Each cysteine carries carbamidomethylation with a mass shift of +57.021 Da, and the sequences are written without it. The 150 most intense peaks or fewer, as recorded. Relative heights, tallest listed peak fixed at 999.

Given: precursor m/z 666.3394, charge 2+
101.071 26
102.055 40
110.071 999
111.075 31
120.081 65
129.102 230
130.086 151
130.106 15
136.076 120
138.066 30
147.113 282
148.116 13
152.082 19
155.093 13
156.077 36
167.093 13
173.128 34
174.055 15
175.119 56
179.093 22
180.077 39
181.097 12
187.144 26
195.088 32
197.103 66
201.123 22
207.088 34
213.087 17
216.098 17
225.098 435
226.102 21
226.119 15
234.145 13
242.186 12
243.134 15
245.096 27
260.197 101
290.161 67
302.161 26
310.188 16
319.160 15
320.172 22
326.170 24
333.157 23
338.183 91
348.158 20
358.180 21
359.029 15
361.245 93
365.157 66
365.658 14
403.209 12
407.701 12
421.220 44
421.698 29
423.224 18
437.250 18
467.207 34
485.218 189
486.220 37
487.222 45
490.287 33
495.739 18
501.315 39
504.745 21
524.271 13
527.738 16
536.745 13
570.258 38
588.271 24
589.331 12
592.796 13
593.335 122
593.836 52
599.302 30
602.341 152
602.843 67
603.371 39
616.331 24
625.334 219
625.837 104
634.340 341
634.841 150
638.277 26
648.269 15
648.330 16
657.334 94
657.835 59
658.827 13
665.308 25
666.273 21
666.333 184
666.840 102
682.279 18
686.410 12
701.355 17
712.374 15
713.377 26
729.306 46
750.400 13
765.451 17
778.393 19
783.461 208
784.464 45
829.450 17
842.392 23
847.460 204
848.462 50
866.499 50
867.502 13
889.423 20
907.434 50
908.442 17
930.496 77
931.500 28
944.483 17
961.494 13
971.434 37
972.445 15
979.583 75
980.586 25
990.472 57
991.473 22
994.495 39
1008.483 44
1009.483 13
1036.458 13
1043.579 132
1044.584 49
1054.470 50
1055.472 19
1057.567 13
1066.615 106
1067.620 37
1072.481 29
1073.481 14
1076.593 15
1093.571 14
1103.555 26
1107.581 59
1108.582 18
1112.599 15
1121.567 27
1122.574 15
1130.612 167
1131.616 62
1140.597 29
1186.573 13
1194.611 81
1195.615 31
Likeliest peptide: HSLM(ox)PM(ox)LETLK, probability 0.99
Backbone bonds with an ion: 10 of 10
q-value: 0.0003
Protein match: Apolipoprotein A-I (Apoa1, Q00623)
Residues: 237-247
Organism: Mus musculus
Order not shown by the fragments: none
Peak assignments:
| m/z | ion |
|---|---|
| 102.055 | Imm-E |
| 110.071 | Imm-H |
| 111.075 | Imm-H iso1 |
| 129.102 | y1-H2O |
| 130.086 | y1-NH3 |
| 130.106 | y1-H2O iso1 |
| 147.113 | y1 |
| 148.116 | y1 iso1 |
| 173.128 | internal-SL-CO |
| 197.103 | a2 |
| 201.123 | internal-SL |
| 207.088 | b2-H2O |
| 225.098 | b2 |
| 226.102 | b2 iso1 |
| 242.186 | y2-H2O |
| 243.134 | internal-LE |
| 245.096 | internal-M(ox)P |
| 260.197 | y2 |
| 310.188 | a3 |
| 320.172 | b3-H2O |
| 338.183 | b3 |
| 348.158 | internal-SLM(ox) |
| 358.180 | internal-LM(ox)P |
| 361.245 | y3 |
| 365.157 | b6++ |
| 365.658 | b6++ iso1 |
| 421.220 | b4-CH4SO |
| 421.698 | b7++ |
| 467.207 | b4-H2O |
| 485.218 | b4 |
| 486.220 | b4 iso1 |
| 487.222 | internal-PM(ox)LE |
| 490.287 | y4 |
| 527.738 | b9-H2O++ |
| 536.745 | b9++ |
| 588.271 | internal-PM(ox)LET |
| 603.371 | y5 |
| 634.340 | precursor-CH4SO++ |
| 634.841 | precursor-CH4SO++ iso1 |
| 657.334 | precursor-H2O++ |
| 657.835 | precursor-H2O++ iso1 |
| 665.308 | b6-CH4SO |
| 686.410 | y6-CH4SO |
| 701.355 | internal-PM(ox)LETL |
| 729.306 | b6 |
| 750.400 | y6 |
| 778.393 | b7-CH4SO |
| 783.461 | y7-CH4SO |
| 784.464 | y7-CH4SO iso1 |
| 829.450 | y7-H2O |
| 842.392 | b7 |
| 847.460 | y7 |
| 848.462 | y7 iso1 |
| 907.434 | b8-CH4SO |
| 908.442 | b8-CH4SO iso1 |
| 930.496 | y8-CH4SO |
| 931.500 | y8-CH4SO iso1 |
| 971.434 | b8 |
| 972.445 | b8 iso1 |
| 994.495 | y8 |
| 1008.483 | b9-CH4SO |
| 1009.483 | b9-CH4SO iso1 |
| 1043.579 | y9-CH4SO |
| 1044.584 | y9-CH4SO iso1 |
| 1054.470 | b9-H2O |
| 1055.472 | b9-H2O iso1 |
| 1072.481 | b9 |
| 1073.481 | b9 iso1 |
| 1107.581 | y9 |
| 1108.582 | y9 iso1 |
| 1121.567 | b10-CH4SO |
| 1122.574 | b10-CH4SO iso1 |
| 1130.612 | y10-CH4SO |
| 1131.616 | y10-CH4SO iso1 |
| 1194.611 | y10 |
| 1195.615 | y10 iso1 |

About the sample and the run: Sample organism: Mus musculus. Aged female mice were fed a high-fat diet with angiotensin II infusion to model HFpEF, then treated with semaglutide, vehicle or pair feeding, and compared with chow controls. Left ventricle and plasma proteomes were measured. The peptides result from digestion with trypsin. Fragmentation was done with HCD.